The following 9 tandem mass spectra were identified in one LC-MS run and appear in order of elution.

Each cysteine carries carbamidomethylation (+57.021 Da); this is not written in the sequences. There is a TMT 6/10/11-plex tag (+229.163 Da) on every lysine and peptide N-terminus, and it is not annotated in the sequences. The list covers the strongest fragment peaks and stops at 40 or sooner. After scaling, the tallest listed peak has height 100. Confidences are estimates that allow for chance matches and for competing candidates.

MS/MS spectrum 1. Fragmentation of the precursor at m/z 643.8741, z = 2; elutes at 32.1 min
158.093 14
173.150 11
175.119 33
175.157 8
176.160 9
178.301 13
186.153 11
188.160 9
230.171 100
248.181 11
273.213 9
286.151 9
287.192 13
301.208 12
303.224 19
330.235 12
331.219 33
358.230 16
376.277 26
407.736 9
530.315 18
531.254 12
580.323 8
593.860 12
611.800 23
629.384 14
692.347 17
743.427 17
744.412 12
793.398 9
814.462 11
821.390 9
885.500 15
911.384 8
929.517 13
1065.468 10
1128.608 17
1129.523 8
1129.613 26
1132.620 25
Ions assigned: {"175.119": "y1 +R", "929.517": "y9", "358.230": "b1 +Q", "530.315": "b3 +TA", "629.384": "b4 +V", "743.427": "b5 +N", "814.462": "b6 +A", "885.500": "b7 +A", "158.093": "y1-17", "286.151": "y2-17", "330.235": "a1", "230.171": "intact tag"}
ID: QTAVNAAVQR (confident)
Mass error: +2.4 ppm
Intensity explained: 41%
Cleavages seen: 7 of 9
Neutral mass: 1285.734 Da

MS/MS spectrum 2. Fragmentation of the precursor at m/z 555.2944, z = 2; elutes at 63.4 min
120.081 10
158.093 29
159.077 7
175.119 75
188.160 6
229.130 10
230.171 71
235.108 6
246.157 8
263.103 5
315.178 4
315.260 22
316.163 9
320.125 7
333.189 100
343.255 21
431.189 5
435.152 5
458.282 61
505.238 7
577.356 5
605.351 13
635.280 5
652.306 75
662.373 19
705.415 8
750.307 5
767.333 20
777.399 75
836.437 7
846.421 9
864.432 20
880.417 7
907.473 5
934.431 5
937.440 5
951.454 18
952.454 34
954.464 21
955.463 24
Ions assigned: {"175.119": "y1 +R", "246.157": "y2 +A", "333.189": "y3 +S", "505.238": "y5 +GD", "652.306": "y6 +F", "767.333": "y7 +D", "343.255": "b1 +I", "458.282": "b2 +D", "605.351": "b3 +F", "662.373": "b4 +G", "777.399": "b5 +D", "864.432": "b6 +S", "158.093": "y1-17", "229.130": "y2-17", "315.178": "y3-18", "316.163": "y3-17", "431.189": "y4-17", "635.280": "y6-17", "750.307": "y7-17", "846.421": "b6-18", "315.260": "a1", "577.356": "a3", "836.437": "a6", "159.077": "internal-SA", "235.108": "internal-DF-28", "263.103": "internal-DF", "320.125": "internal-DFG", "435.152": "internal-DFGD", "120.081": "Imm-F", "230.171": "intact tag"}
ID: IDFGDSAR (confident)
Mass error: +2.4 ppm
Intensity explained: 84%
Cleavages seen: 7 of 7
Neutral mass: 1108.574 Da

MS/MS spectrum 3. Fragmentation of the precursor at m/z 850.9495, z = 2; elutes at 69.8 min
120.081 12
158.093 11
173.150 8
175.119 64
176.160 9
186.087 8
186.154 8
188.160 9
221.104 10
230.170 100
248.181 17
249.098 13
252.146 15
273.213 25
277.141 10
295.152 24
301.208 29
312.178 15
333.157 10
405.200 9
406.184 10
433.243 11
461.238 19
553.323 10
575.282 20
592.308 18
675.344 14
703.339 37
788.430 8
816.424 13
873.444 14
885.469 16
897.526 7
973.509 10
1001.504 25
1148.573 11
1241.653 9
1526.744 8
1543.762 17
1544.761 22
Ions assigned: {"175.119": "y1 +R", "312.178": "y2 +H", "553.323": "y4 +LQ", "885.469": "y7 +GQF", "301.208": "b1 +A", "461.238": "b2 +C", "575.282": "b3 +N", "703.339": "b4 +Q", "816.424": "b5 +L", "873.444": "b6 +G", "1001.504": "b7 +Q", "1148.573": "b8 +F", "158.093": "y1-17", "295.152": "y2-17", "273.213": "a1", "433.243": "a2", "675.344": "a4", "788.430": "a5", "973.509": "a7", "186.087": "internal-GQ", "333.157": "internal-GQF", "120.081": "Imm-F", "230.170": "intact tag"}
ID: ACNQLGQFLQHR (confident)
Mass error: +3.8 ppm
Intensity explained: 72%
Cleavages seen: 10 of 11
Neutral mass: 1699.884 Da

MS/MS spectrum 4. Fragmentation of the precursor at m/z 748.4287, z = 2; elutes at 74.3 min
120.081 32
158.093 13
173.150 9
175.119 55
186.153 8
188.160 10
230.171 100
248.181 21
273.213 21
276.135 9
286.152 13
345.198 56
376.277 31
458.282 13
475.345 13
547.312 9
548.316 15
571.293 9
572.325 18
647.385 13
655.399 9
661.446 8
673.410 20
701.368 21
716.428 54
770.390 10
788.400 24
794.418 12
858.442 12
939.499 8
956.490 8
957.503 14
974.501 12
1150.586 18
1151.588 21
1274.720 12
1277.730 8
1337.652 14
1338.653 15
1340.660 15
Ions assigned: {"376.277": "y1 +K", "475.345": "y2 +V", "661.446": "y4 +SV", "571.293": "b3-64", "858.442": "b6-64", "957.503": "b7-64", "716.428": "p-64(2+)", "230.171": "intact tag"}
ID: M[Oxidation]EESLSVVK (fairly confident)
Mass error: +4.0 ppm
Intensity explained: 31%
Cleavages seen: 3 of 8
Neutral mass: 1494.843 Da
Likely also present: DLNESVSAFQR (2+, m/z 747.89): y1 175.119, b2 458.282, b3 572.325, b4 701.368, b5 788.400, y7 794.418, b7 974.501, y10 1150.586

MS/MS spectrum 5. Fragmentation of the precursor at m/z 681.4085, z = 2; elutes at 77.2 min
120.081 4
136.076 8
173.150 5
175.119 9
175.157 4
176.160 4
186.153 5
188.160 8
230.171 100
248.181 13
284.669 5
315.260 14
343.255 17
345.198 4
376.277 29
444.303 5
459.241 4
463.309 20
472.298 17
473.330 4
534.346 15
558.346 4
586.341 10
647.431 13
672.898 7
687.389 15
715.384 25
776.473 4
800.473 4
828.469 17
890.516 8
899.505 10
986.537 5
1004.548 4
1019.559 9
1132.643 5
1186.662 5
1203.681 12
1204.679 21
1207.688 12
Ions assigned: {"376.277": "y1 +K", "463.309": "y2 +S", "534.346": "y3 +A", "647.431": "y4 +L", "776.473": "y5 +E", "890.516": "y6 +N", "1019.559": "y7 +E", "343.255": "b1 +L", "472.298": "b2 +E", "586.341": "b3 +N", "715.384": "b4 +E", "828.469": "b5 +L", "899.505": "b6 +A", "986.537": "b7 +S", "315.260": "a1", "444.303": "a2", "558.346": "a3", "687.389": "a4", "800.473": "a5", "672.898": "p-17(2+)", "230.171": "intact tag"}
ID: LENELASK (confident)
Mass error: +4.2 ppm
Intensity explained: 72%
Cleavages seen: 7 of 7
Neutral mass: 1360.802 Da

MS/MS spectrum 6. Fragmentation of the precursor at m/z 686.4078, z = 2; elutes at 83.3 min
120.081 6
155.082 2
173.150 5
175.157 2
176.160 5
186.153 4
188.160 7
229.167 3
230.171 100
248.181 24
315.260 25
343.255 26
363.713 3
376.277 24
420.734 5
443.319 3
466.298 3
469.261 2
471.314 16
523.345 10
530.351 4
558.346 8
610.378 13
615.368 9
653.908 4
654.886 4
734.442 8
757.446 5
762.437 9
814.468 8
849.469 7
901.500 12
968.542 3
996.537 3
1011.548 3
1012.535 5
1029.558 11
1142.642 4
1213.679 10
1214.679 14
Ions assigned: {"376.277": "y1 +K", "523.345": "y2 +F", "610.378": "y3 +S", "757.446": "y4 +F", "814.468": "y5 +G", "901.500": "y6 +S", "1029.558": "y7 +Q", "343.255": "b1 +I", "471.314": "b2 +Q", "558.346": "b3 +S", "615.368": "b4 +G", "762.437": "b5 +F", "849.469": "b6 +S", "996.537": "b7 +F", "1011.548": "y7-18", "1012.535": "y7-17", "315.260": "a1", "443.319": "a2", "530.351": "a3", "734.442": "a5", "968.542": "a7", "120.081": "Imm-F", "230.171": "intact tag"}
ID: IQSGFSFK (confident)
Mass error: +3.4 ppm
Intensity explained: 76%
Cleavages seen: 7 of 7
Neutral mass: 1370.801 Da

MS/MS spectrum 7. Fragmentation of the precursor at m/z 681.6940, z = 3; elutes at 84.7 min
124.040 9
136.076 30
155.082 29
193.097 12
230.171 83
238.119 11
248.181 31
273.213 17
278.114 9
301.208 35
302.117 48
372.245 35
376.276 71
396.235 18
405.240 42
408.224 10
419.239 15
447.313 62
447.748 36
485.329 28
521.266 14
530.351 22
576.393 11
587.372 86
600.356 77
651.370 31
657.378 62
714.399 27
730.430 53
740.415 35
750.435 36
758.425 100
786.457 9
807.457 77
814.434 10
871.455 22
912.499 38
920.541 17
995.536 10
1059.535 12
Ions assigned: {"376.276": "y1 +K", "447.313": "y2 +A", "651.370": "y4 +GM[Oxidation]", "814.434": "y5 +Y", "871.455": "y6 +G", "301.208": "b1 +A", "372.245": "b2 +A", "485.329": "b3 +L", "600.356": "b4 +D", "657.378": "b5 +G", "758.425": "b6 +T", "912.499": "b8 +PG", "1059.535": "b9 +M[Oxidation]", "530.351": "y3-64", "587.372": "y4-64", "750.435": "y5-64", "807.457": "y6-64", "920.541": "y7-64", "740.415": "b6-18", "995.536": "b9-64", "273.213": "a1", "730.430": "a6", "155.082": "internal-PG", "278.114": "internal-GYG", "302.117": "internal-PGM[Oxidation]", "136.076": "Imm-Y", "230.171": "intact tag"}
ID: AALDGTPGM[Oxidation]IGYGM[Oxidation]AK (confident)
Mass error: +0.9 ppm
Intensity explained: 82%
Cleavages seen: 13 of 15
Neutral mass: 2042.060 Da

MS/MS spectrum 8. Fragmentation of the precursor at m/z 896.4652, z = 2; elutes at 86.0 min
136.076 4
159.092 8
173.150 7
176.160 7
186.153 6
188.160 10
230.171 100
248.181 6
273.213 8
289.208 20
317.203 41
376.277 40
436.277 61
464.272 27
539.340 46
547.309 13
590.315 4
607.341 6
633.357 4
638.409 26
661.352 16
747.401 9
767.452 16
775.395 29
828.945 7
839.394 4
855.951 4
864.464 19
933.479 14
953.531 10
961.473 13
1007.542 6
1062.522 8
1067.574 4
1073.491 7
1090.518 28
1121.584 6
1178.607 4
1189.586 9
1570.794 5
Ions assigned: {"376.277": "y1 +K", "539.340": "y2 +Y", "638.409": "y3 +V", "767.452": "y4 +E", "953.531": "y5 +W", "1067.574": "y6 +N", "317.203": "b1 +S", "464.272": "b2 +F", "839.394": "b5 +M[Oxidation]NN", "547.309": "b3-64", "661.352": "b4-64", "775.395": "b5-64", "961.473": "b6-64", "1090.518": "b7-64", "1189.586": "b8-64", "289.208": "a1", "436.277": "a2", "864.464": "p-64(2+)", "136.076": "Imm-Y", "159.092": "Imm-W", "230.171": "intact tag"}
ID: SFM[Oxidation]NNWEVYK (confident)
Mass error: +5.1 ppm
Intensity explained: 81%
Cleavages seen: 8 of 9
Neutral mass: 1790.916 Da

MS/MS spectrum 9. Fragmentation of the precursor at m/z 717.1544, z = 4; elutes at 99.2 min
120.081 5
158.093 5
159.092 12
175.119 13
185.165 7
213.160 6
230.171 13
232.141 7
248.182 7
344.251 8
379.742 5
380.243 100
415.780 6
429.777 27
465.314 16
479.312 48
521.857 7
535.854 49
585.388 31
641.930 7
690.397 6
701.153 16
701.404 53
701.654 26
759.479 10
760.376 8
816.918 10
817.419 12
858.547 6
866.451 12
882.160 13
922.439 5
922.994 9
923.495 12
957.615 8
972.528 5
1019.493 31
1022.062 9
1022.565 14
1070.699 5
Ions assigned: {"175.119": "y1 +R", "759.479": "b3 +KGD", "380.243": "b3(2+)", "858.547": "b4 +V", "429.777": "b4(2+)", "957.615": "b5 +V", "479.312": "b5(2+)", "1070.699": "b6 +I", "535.854": "b6(2+)", "585.388": "b7(2+) +V", "641.930": "b8(2+) +L", "158.093": "y1-17", "922.439": "y9-64", "1019.493": "y10-64", "701.153": "p-64(4+)", "185.165": "internal-VI-28", "213.160": "internal-VI", "120.081": "Imm-F", "159.092": "Imm-W", "230.171": "intact tag"}
ID: KGDVVIVLTGWRPGSGFTNTM[Oxidation]R (fairly confident)
Mass error: +5.2 ppm
Intensity explained: 62%
Cleavages seen: 7 of 21
Neutral mass: 2864.588 Da

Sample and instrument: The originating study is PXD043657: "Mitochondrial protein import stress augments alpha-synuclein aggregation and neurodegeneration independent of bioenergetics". Sampled organism(s): Mus musculus. The sample: material: spinal cord, Triton X-100 insoluble fraction; extract: 0.5% Triton X-100 insoluble fraction. The protease used was trypsin. MS/MS acquired on Orbitrap Fusion Lumos.